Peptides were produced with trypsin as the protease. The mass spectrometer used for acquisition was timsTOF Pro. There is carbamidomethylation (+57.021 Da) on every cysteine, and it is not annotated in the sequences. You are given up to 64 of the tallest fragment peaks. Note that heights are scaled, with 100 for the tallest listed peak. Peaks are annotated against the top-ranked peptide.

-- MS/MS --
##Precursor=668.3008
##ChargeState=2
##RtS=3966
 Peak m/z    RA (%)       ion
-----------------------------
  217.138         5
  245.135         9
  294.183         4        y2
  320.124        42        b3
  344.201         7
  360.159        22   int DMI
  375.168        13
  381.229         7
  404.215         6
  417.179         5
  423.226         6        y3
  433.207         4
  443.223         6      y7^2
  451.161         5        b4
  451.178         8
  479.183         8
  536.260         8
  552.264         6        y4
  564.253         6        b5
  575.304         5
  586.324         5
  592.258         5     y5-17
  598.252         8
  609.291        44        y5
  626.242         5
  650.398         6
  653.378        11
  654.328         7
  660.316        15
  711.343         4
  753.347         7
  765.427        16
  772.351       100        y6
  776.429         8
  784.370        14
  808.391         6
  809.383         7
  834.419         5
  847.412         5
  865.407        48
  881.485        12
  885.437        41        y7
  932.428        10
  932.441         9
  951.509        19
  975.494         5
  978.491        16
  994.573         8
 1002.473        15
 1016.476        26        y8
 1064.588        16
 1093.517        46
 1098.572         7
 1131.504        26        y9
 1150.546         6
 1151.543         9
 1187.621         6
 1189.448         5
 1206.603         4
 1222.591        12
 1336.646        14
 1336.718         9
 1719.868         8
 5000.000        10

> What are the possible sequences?
GFDMIYGEEFK [very high]

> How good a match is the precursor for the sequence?
The calculated m/z is 668.2999, so the error is +1.3 ppm.

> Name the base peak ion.
For m/z 772.351, the assignment is y6: the last 6 residues (YGEEFK), charge 1+.